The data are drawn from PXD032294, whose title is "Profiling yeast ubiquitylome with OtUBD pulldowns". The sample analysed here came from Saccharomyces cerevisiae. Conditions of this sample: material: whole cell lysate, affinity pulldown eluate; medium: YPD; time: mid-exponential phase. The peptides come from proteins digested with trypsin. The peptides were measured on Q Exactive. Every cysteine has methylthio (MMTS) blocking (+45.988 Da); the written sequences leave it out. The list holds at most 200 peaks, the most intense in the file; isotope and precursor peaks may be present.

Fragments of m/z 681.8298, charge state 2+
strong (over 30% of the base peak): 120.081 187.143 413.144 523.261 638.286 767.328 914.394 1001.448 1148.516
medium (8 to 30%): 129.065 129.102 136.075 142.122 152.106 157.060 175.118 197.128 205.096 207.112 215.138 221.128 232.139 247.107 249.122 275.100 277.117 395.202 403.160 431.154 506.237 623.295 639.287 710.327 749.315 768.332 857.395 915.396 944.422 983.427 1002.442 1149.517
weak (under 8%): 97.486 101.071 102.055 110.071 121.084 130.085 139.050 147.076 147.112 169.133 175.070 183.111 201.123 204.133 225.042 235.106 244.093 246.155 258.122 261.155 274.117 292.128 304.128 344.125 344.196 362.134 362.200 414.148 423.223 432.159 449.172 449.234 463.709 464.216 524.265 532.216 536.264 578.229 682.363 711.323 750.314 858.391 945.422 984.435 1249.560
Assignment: LTFGSFSSSSTNK 0.99
PTMs: none | Chemical formula: C59H91N15O22 | Theoretical neutral mass: 1361.6463 Da | Error: -0.9 ppm | Share of listed intensity explained: 39% | Bonds covered: 11 of 12 | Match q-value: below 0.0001 | Protein's organism: Saccharomyces cerevisiae | Order not shown by the fragments: F3-G4
Annotated peaks: F immonium 120.081, b10+ 1001.448, a2+ 187.143, y11+ 1148.516, y7+ 710.327, y1-H2O+ 129.102, b2+ 215.138, y8+ 857.395, y11+ isotope 1149.517, b2-H2O+ 197.128, y6+ 623.295, y9+ 944.422, y10-H2O+ 983.427, y5+ 536.264, y1+ 147.112, y2+ 261.155, y4+ 449.234, y10-H2O+ isotope 984.435, FGS internal 292.128, y12+ 1249.560, y9-H2O++ 463.709, y9+ isotope 945.422, y8+ isotope 858.391, y1-NH3+ 130.085, b3-H2O+ 344.196, y3+ 362.200, F immonium isotope 121.084, FGS-H2O internal 274.117